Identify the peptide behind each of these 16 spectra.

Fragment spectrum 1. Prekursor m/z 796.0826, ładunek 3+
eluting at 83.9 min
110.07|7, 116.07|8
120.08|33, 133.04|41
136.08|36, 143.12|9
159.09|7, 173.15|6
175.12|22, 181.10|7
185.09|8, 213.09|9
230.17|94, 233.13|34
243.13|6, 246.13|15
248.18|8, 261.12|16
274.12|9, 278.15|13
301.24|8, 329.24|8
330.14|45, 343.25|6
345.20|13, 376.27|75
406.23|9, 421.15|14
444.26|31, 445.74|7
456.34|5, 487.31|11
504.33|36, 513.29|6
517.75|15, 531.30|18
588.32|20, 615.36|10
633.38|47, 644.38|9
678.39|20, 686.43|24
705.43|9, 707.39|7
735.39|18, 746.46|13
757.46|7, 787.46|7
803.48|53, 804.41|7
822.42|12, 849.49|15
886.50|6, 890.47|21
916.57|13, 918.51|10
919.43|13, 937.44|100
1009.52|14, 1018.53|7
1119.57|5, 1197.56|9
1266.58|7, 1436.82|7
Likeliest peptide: [TMT6plex]-DVSGFSDPYC[Carbamidomethyl]LLGIEQK[TMT6plex] (very high, 99%)
Fragment matches: 376.27 y1 +K[TMT6plex] | 504.33 y2 +Q | 633.38 y3 +E | 746.46 y4 +I | 803.48 y5 +G | 916.57 y6 +L | 345.20 b1 +[TMT6plex]-D | 444.26 b2 +V | 531.30 b3 +S | 588.32 b4 +G | 735.39 b5 +F | 822.42 b6 +S | 937.44 b7 +D | 1197.56 b9 +PY | 487.31 y2-NH3 | 615.36 y3-H2O | 513.29 b3-H2O | 804.41 b6-H2O | 919.43 b7-H2O | 707.39 a5 | 185.09 int. DP-CO | 213.09 int. DP | 233.13 int. PY-CO | 243.13 int. IE | 246.13 int. C[Carbamidomethyl]L-CO | 261.12 int. PY | 274.12 int. C[Carbamidomethyl]L | 421.15 int. PYC[Carbamidomethyl] | 120.08 imm. F | 133.04 imm. C(cam) | 136.08 imm. Y | 230.17 tag ion

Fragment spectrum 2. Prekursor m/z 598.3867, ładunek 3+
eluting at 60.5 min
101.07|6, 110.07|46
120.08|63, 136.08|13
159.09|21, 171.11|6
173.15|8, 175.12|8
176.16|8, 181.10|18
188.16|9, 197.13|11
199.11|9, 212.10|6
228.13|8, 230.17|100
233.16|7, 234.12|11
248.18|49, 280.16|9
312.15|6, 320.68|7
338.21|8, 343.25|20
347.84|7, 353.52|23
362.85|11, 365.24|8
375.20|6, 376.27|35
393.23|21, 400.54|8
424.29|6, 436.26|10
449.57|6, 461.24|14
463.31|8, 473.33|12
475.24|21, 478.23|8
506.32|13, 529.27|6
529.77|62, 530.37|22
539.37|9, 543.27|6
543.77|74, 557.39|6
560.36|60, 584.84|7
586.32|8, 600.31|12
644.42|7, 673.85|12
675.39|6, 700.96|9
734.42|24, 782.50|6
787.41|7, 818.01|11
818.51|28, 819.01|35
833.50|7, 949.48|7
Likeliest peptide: [TMT6plex]-YLLDVLNK[TMT6plex]K[TMT6plex] (high, 90%)
Fragment matches: 376.27 y1 +K[TMT6plex] | 424.29 y3^2+ +NK[TMT6plex] | 530.37 y5^2+ +VL | 644.42 y7^2+ +LD | 700.96 y8^2+ +L | 393.23 b1 +[TMT6plex]-Y | 506.32 b2 +L | 734.42 b4 +LD | 833.50 b5 +V | 365.24 a1 | 136.08 imm. Y | 230.17 tag ion

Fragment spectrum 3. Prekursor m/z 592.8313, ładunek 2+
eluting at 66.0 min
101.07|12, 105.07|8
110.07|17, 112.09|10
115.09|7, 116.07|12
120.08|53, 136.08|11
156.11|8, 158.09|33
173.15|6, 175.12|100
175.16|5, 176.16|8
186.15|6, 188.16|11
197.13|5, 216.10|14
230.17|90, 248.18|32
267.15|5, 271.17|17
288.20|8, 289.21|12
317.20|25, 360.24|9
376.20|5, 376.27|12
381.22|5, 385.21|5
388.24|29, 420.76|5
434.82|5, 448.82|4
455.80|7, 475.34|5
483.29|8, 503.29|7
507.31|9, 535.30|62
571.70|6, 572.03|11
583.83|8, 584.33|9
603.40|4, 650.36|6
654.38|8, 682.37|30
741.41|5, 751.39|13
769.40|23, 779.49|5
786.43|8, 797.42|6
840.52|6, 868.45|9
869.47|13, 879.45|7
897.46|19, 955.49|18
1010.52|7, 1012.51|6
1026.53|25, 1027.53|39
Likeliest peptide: [TMT6plex]-SAFFSQLR (very high, 99%)
Fragment matches: 175.12 y1 +R | 288.20 y2 +L | 503.29 y4 +SQ | 650.36 y5 +F | 797.42 y6 +F | 868.45 y7 +A | 317.20 b1 +[TMT6plex]-S | 388.24 b2 +A | 535.30 b3 +F | 682.37 b4 +F | 769.40 b5 +S | 897.46 b6 +Q | 158.09 y1-NH3 | 271.17 y2-NH3 | 751.39 b5-H2O | 879.45 b6-H2O | 289.21 a1 | 360.24 a2 | 507.31 a3 | 654.38 a4 | 741.41 a5 | 869.47 a6 | 583.83 precursor-H2O^2+ | 216.10 int. SQ | 101.07 imm. Q | 112.09 imm. R-NH3 | 120.08 imm. F | 230.17 tag ion | 584.33 precursor-H2O^2+ isotope

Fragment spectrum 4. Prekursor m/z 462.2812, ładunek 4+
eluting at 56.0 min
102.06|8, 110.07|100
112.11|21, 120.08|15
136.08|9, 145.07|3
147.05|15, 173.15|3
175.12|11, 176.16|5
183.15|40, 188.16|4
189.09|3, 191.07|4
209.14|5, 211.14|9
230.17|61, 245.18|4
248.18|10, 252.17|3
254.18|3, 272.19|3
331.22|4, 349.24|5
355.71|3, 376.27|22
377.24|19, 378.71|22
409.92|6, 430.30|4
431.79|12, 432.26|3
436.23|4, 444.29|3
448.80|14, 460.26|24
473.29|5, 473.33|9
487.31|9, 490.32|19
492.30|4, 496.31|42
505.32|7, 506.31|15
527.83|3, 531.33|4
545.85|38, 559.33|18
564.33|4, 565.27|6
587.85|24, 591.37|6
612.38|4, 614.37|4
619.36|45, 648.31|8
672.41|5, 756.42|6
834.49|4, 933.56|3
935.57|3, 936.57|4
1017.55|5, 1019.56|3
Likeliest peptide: [TMT6plex]-FLEHVEK[TMT6plex]EK[TMT6plex] (very high, 99%)
Fragment matches: 376.27 y1 +K[TMT6plex] | 505.32 y2 +E | 431.79 y3^2+ +K[TMT6plex] | 496.31 y4^2+ +E | 545.85 y5^2+ +V | 614.37 y6^2+ +H | 409.92 y6^3+ | 377.24 b1 +[TMT6plex]-F | 490.32 b2 +L | 619.36 b3 +E | 756.42 b4 +H | 378.71 b4^2+ | 487.31 y2-H2O | 349.24 a1 | 591.37 a3 | 102.06 imm. E | 110.07 imm. H | 120.08 imm. F | 230.17 tag ion

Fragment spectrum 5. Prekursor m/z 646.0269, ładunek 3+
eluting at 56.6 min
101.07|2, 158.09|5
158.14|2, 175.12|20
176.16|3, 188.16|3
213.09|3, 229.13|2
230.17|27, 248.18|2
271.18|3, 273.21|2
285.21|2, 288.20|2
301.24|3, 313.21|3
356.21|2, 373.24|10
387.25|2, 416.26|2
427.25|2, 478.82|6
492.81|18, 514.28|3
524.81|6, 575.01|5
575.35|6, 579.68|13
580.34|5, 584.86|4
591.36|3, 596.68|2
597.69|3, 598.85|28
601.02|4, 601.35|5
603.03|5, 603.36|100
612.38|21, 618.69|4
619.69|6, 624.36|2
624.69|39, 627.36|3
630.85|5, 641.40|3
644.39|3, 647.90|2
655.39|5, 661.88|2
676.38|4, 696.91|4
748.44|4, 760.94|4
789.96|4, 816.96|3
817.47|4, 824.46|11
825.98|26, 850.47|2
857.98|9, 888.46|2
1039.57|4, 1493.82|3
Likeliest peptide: [TMT6plex]-M[Oxidation]NSLK[TMT6plex]PDLM[Oxidation]QLR (high, 90%)
Fragment matches: 175.12 y1 +R | 288.20 y2 +L | 416.26 y3 +Q | 676.38 y5 +LM[Oxidation] | 888.46 y7 +PD | 524.81 b5^2+ | 630.85 b7^2+ +PD | 158.09 y1-NH3 | 271.18 y2-NH3 | 612.38 y5-CH4SO | 824.46 y7-CH4SO | 427.25 b2-CH4SO | 514.28 b3-CH4SO | 627.36 b4-CH4SO | 624.69 precursor-CH4SO^3+ | 101.07 imm. Q | 230.17 tag ion

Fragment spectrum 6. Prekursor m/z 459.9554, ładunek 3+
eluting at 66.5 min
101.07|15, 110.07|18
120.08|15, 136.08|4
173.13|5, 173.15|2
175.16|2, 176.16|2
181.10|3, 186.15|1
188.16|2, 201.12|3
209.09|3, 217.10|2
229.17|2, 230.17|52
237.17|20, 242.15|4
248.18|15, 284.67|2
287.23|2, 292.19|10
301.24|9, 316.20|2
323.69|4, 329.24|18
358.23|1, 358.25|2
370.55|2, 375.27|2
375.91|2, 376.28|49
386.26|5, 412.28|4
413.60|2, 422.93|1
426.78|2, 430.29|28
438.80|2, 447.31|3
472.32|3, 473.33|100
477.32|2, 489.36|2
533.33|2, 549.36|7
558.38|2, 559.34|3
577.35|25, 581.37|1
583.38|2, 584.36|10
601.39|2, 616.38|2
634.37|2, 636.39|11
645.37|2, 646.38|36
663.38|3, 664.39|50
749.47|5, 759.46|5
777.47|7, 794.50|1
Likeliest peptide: [TMT6plex]-VTFSLQPK[TMT6plex] (very high, 99%)
Fragment matches: 376.28 y1 +K[TMT6plex] | 473.33 y2 +P | 237.17 y2^2+ | 601.39 y3 +Q | 329.24 b1 +[TMT6plex]-V | 430.29 b2 +T | 577.35 b3 +F | 664.39 b4 +S | 777.47 b5 +L | 583.38 y3-H2O | 584.36 y3-NH3 | 412.28 b2-H2O | 559.34 b3-H2O | 646.38 b4-H2O | 759.46 b5-H2O | 301.24 a1 | 549.36 a3 | 636.39 a4 | 749.47 a5 | 173.13 int. SL-CO | 201.12 int. SL | 242.15 int. LQ | 101.07 imm. Q | 120.08 imm. F | 230.17 tag ion

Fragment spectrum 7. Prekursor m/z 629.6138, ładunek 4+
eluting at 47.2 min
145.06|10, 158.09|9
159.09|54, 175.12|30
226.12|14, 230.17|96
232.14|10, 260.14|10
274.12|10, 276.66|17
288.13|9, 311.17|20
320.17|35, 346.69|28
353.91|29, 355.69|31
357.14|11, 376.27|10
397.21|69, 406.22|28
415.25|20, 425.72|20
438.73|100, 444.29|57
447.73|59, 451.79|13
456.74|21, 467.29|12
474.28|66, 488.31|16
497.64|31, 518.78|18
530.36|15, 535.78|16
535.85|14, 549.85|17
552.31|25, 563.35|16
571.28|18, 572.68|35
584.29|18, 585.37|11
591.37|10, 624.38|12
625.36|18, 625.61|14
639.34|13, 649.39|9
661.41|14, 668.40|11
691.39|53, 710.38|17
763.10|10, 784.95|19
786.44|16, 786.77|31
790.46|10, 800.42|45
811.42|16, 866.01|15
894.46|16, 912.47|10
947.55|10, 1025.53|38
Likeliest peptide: [TMT6plex]-SK[TMT6plex]GTDVSK[TMT6plex]PQPSGDLVGR (high, 90%)
Fragment matches: 175.12 y1 +R | 232.14 y2 +G | 444.29 y4 +LV | 800.42 y8 | 1025.53 y10 +PQ | 784.95 y13^2+ +VSK[TMT6plex] | 947.55 b5 | 474.28 b5^2+ | 497.64 b8^3+ +VSK[TMT6plex] | 572.68 b10^3+ +PQ | 691.39 b14^3+ | 158.09 y1-NH3 | 625.36 precursor-NH3^4+ | 357.14 int. PSGD | 230.17 tag ion | 625.61 precursor-NH3^4+ isotope

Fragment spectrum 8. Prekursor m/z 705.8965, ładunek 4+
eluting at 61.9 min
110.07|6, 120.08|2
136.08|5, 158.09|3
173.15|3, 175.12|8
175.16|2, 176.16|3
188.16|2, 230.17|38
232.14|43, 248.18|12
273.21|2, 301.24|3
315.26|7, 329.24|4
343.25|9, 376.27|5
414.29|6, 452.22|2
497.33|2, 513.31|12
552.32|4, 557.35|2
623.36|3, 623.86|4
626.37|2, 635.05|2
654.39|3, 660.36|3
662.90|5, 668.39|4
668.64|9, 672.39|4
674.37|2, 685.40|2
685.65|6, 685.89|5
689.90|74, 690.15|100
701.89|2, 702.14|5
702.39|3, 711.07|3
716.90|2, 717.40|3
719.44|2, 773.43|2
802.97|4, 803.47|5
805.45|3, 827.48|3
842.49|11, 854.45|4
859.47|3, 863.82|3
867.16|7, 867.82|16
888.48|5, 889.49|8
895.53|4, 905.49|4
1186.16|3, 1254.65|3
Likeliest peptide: [TMT6plex]-LAM[Oxidation]ENNIK[TMT6plex]LSEVVGSGK[TMT6plex]DGR (very high, 99%)
Fragment matches: 175.12 y1 +R | 232.14 y2 +G | 905.49 y7 | 552.32 y9^2+ +VV | 660.36 y11^2+ +SE | 716.90 y12^2+ +L | 895.53 y13^2+ +K[TMT6plex] | 635.05 y14^3+ +I | 711.07 y16^3+ +NN | 343.25 b1 +[TMT6plex]-L | 414.29 b2 +A | 859.47 b11^2+ | 863.82 b18^3+ | 158.09 y1-NH3 | 888.48 y7-NH3 | 497.33 b3-CH4SO | 626.37 b4-CH4SO | 854.45 b6-CH4SO | 685.89 b8-H2O^2+ | 315.26 a1 | 689.90 precursor-CH4SO^4+ | 230.17 tag ion | 690.15 precursor-CH4SO^4+ isotope | 717.40 y12^2+ isotope

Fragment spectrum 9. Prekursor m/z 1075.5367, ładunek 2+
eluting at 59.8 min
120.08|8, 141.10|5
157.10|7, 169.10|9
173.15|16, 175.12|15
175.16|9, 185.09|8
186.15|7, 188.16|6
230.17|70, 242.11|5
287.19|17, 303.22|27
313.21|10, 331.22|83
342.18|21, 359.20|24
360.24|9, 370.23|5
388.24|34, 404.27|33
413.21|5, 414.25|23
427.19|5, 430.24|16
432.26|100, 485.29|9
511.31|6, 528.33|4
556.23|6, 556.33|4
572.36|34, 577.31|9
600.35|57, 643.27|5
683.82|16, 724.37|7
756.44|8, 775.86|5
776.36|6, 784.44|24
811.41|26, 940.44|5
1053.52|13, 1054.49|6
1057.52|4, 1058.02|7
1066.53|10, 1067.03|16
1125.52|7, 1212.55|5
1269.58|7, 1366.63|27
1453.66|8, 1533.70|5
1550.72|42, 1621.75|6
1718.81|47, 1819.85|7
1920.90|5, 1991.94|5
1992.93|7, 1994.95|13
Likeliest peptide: [TMT6plex]-TTPAPSPGSANESFFAPSR (very high, 99%)
Fragment matches: 175.12 y1 +R | 359.20 y3 +PS | 430.24 y4 +A | 577.31 y5 +F | 724.37 y6 +F | 811.41 y7 +S | 940.44 y8 +E | 1054.49 y9 +N | 1125.52 y10 +A | 1212.55 y11 +S | 1269.58 y12 +G | 1366.63 y13 +P | 683.82 y13^2+ | 1453.66 y14 +S | 1550.72 y15 +P | 775.86 y15^2+ | 1621.75 y16 +A | 1718.81 y17 +P | 1819.85 y18 +T | 331.22 b1 +[TMT6plex]-T | 432.26 b2 +T | 600.35 b4 +PA | 784.44 b6 +PS | 342.18 y3-NH3 | 413.21 y4-NH3 | 1533.70 y15-NH3 | 414.25 b2-H2O | 511.31 b3-H2O | 303.22 a1 | 404.27 a2 | 572.36 a4 | 756.44 a6 | 1066.53 precursor-H2O^2+ | 1067.03 precursor-NH3^2+ | 141.10 int. PA-CO | 157.10 int. PS-CO | 169.10 int. PA | 185.09 int. PS | 242.11 int. SPG | 427.19 int. PGSAN | 556.23 int. PGSANE | 120.08 imm. F | 230.17 tag ion | 776.36 y15^2+ isotope

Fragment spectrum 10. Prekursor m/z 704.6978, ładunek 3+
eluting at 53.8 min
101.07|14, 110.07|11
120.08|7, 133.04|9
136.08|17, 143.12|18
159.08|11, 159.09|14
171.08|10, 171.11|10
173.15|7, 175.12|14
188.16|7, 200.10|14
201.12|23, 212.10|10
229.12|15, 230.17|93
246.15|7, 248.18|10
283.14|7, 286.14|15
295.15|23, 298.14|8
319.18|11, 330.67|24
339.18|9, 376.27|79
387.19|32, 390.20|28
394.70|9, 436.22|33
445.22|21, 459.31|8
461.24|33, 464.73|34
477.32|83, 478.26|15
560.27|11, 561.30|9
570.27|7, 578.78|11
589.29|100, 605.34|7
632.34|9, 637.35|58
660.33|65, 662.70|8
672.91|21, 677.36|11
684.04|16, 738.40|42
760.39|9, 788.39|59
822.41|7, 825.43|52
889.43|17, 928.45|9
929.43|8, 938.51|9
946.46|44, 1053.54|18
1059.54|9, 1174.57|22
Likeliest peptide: [TMT6plex]-C[Carbamidomethyl]AQAQTGIDLSTC[Carbamidomethyl]TK[TMT6plex] (very high, 99%)
Fragment matches: 376.27 y1 +K[TMT6plex] | 477.32 y2 +T | 637.35 y3 +C[Carbamidomethyl] | 319.18 y3^2+ | 738.40 y4 +T | 825.43 y5 +S | 938.51 y6 +L | 1053.54 y7 +D | 390.20 b1 +[TMT6plex]-C[Carbamidomethyl] | 461.24 b2 +A | 589.29 b3 +Q | 660.33 b4 +A | 788.39 b5 +Q | 889.43 b6 +T | 946.46 b7 +G | 1059.54 b8 +I | 1174.57 b9 +D | 459.31 y2-H2O | 928.45 b7-H2O | 929.43 b7-NH3 | 561.30 a3 | 632.34 a4 | 760.39 a5 | 143.12 int. GI-CO | 159.08 int. TG | 171.11 int. GI | 200.10 int. AQ | 201.12 int. LS | 229.12 int. ID | 286.14 int. GID | 387.19 int. TGID | 101.07 imm. Q | 133.04 imm. C(cam) | 230.17 tag ion

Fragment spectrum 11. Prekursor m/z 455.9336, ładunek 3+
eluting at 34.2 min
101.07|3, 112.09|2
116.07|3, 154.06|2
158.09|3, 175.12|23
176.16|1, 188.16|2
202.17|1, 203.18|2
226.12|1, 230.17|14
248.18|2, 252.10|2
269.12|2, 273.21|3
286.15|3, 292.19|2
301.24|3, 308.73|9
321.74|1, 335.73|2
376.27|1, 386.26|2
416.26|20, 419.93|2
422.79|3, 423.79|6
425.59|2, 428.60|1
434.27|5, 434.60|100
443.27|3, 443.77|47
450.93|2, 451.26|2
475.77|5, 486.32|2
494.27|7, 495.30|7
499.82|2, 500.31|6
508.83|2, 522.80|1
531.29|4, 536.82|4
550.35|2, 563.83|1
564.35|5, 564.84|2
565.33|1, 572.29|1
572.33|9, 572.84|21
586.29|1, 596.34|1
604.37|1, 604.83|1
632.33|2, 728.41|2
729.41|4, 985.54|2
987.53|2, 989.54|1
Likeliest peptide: [TMT6plex]-M[Oxidation]K[TMT6plex]TDIQR (very high, 99%)
Fragment matches: 175.12 y1 +R | 416.26 y3 +IQ | 531.29 y4 +D | 632.33 y5 +T | 495.30 y6^2+ +K[TMT6plex] | 475.77 b4^2+ | 596.34 b6^2+ +IQ | 158.09 y1-NH3 | 286.15 y2-NH3 | 434.60 precursor-CH4SO^3+ | 101.07 imm. Q | 112.09 imm. R-NH3 | 230.17 tag ion

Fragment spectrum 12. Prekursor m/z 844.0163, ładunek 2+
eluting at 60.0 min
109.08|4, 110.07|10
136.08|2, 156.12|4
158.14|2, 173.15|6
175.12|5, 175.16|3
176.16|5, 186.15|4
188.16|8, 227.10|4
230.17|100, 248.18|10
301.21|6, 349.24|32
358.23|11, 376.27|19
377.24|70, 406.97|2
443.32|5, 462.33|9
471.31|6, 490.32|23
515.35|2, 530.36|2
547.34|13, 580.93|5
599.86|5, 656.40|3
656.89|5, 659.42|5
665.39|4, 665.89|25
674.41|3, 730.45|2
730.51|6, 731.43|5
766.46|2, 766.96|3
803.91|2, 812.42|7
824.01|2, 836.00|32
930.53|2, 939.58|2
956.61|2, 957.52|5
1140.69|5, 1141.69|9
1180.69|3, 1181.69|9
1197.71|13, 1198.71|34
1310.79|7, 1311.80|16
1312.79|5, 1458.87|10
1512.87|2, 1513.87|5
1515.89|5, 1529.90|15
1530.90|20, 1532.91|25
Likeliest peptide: [TMT6plex]-FIGPSPEVVRK[TMT6plex] (very high, 99%)
Fragment matches: 376.27 y1 +K[TMT6plex] | 730.51 y4 +VVR | 956.61 y6 +PE | 1140.69 y8 +PS | 1197.71 y9 +G | 1310.79 y10 +I | 377.24 b1 +[TMT6plex]-F | 490.32 b2 +I | 547.34 b3 +G | 731.43 b5 +PS | 957.52 b7 +PE | 515.35 y2-NH3 | 939.58 y6-NH3 | 1180.69 y9-NH3 | 349.24 a1 | 462.33 a2 | 230.17 tag ion

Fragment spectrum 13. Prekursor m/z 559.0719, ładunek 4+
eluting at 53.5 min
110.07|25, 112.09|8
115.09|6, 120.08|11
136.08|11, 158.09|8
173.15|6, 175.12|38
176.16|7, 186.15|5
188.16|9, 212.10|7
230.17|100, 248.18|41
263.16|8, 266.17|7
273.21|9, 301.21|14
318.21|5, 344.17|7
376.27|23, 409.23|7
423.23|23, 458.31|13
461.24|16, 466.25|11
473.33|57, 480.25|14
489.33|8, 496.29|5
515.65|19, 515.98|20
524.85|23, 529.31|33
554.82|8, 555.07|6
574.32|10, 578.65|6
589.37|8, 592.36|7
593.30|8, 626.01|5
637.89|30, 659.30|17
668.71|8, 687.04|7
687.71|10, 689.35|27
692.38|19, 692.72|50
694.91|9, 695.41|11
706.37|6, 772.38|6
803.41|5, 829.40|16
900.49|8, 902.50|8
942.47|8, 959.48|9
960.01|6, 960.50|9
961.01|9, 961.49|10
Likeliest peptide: [TMT6plex]-AC[Carbamidomethyl]LDRNPEAFK[TMT6plex]PK[TMT6plex] (very high, 99%)
Fragment matches: 376.27 y1 +K[TMT6plex] | 473.33 y2 +P | 489.33 y4^2+ +FK[TMT6plex] | 524.85 y5^2+ +A | 589.37 y6^2+ +E | 637.89 y7^2+ +P | 694.91 y8^2+ +N | 515.65 y9^3+ +R | 301.21 b1 +[TMT6plex]-A | 461.24 b2 +C[Carbamidomethyl] | 574.32 b3 +L | 689.35 b4 +D | 423.23 b5^2+ +R | 480.25 b6^2+ +N | 593.30 b8^2+ +PE | 942.47 b6-NH3 | 273.21 a1 | 554.82 precursor-NH3^4+ | 112.09 imm. R-NH3 | 120.08 imm. F | 230.17 tag ion | 515.98 y9^3+ isotope | 555.07 precursor-NH3^4+ isotope | 695.41 y8^2+ isotope

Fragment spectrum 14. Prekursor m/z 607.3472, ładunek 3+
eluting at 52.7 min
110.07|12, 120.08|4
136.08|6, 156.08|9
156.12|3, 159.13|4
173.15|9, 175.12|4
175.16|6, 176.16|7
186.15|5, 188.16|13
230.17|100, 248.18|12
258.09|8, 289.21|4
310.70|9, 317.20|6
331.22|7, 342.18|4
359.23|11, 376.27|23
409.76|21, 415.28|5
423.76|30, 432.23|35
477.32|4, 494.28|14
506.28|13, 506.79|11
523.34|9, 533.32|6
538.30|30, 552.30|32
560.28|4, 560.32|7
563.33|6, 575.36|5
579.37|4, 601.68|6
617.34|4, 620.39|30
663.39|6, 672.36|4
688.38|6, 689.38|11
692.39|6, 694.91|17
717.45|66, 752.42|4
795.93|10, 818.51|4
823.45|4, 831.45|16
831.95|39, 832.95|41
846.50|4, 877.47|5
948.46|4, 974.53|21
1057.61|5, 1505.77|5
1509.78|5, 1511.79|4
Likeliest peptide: [TMT6plex]-SDGK[TMT6plex]PC[Carbamidomethyl]PPFK[TMT6plex] (very high, 99%)
Fragment matches: 376.27 y1 +K[TMT6plex] | 523.34 y2 +F | 620.39 y3 +P | 310.70 y3^2+ | 717.45 y4 +P | 359.23 y4^2+ | 877.47 y5 +C[Carbamidomethyl] | 974.53 y6 +P | 694.91 y8^2+ +GK[TMT6plex] | 752.42 y9^2+ +D | 317.20 b1 +[TMT6plex]-S | 432.23 b2 +D | 846.50 b4 +GK[TMT6plex] | 423.76 b4^2+ | 552.30 b6^2+ +PC[Carbamidomethyl] | 289.21 a1 | 818.51 a4 | 601.68 precursor-NH3^3+ | 342.18 int. PPF | 672.36 int. GK[TMT6plex]PC[Carbamidomethyl] | 120.08 imm. F | 230.17 tag ion

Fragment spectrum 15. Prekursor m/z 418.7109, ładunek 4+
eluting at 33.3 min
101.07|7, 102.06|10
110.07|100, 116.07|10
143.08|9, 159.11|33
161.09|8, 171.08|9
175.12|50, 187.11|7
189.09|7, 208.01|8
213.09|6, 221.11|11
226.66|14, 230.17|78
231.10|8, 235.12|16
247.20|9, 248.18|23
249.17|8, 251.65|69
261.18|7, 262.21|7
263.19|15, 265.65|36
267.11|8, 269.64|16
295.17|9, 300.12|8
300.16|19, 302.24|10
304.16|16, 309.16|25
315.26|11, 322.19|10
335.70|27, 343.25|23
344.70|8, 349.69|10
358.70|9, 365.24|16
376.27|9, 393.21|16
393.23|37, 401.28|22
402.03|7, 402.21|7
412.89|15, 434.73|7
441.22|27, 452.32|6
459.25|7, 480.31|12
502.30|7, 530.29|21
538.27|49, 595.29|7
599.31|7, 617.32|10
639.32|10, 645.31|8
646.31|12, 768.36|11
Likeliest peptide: [TMT6plex]-YHSVSTETPHER (very high, 99%)
Fragment matches: 175.12 y1 +R | 304.16 y2 +E | 441.22 y3 +H | 221.11 y3^2+ | 538.27 y4 +P | 269.64 y4^2+ | 639.32 y5 +T | 768.36 y6 +E | 393.23 b1 +[TMT6plex]-Y | 530.29 b2 +H | 265.65 b2^2+ | 617.32 b3 +S | 309.16 b3^2+ | 358.70 b4^2+ +V | 402.21 b5^2+ +S | 599.31 b3-H2O | 300.16 b3-H2O^2+ | 349.69 b4-H2O^2+ | 393.21 b5-H2O^2+ | 365.24 a1 | 502.30 a2 | 159.11 int. SV-CO | 161.09 int. ST-CO | 171.08 int. ST-H2O | 187.11 int. SV | 189.09 int. ST | 213.09 int. TE-H2O | 231.10 int. TE | 235.12 int. PH | 267.11 int. HE | 102.06 imm. E | 110.07 imm. H | 230.17 tag ion

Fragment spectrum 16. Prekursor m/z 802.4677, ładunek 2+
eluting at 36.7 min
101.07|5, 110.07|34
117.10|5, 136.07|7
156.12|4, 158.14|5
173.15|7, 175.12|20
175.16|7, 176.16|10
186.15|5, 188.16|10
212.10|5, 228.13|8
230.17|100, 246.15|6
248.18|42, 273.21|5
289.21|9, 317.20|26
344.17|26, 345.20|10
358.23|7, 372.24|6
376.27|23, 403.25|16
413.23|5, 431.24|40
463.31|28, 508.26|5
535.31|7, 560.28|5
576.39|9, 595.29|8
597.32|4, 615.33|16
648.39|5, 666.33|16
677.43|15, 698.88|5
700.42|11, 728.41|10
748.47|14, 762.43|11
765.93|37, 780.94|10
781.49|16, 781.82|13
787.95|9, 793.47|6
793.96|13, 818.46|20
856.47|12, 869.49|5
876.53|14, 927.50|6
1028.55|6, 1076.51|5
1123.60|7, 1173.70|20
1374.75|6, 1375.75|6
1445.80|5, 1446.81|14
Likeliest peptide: [TMT6plex]-SNPSIQATLSK[TMT6plex] (very high, 99%)
Fragment matches: 376.27 y1 +K[TMT6plex] | 463.31 y2 +S | 576.39 y3 +L | 677.43 y4 +T | 748.47 y5 +A | 876.53 y6 +Q | 1173.70 y9 +PSI | 317.20 b1 +[TMT6plex]-S | 431.24 b2 +N | 615.33 b4 +PS | 728.41 b5 +I | 856.47 b6 +Q | 927.50 b7 +A | 1028.55 b8 +T | 413.23 b2-H2O | 597.32 b4-H2O | 289.21 a1 | 403.25 a2 | 700.42 a5 | 793.47 precursor-H2O^2+ | 793.96 precursor-NH3^2+ | 101.07 imm. Q | 230.17 tag ion

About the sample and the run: The sample was obtained from Mus musculus. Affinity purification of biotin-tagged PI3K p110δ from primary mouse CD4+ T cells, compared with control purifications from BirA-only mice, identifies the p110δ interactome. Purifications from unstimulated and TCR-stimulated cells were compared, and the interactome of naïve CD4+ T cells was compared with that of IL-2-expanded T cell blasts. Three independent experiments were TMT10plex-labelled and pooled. Recorded for this sample: material: CD4+ T cell blasts; extract: streptavidin affinity purification; mixed: p110δ-AviTag vs control pull-down, unstimulated vs TCR-stimulated. Proteins were proteolysed with trypsin. The measurements used Q Exactive Plus as the mass spectrometer and HCD for fragmentation.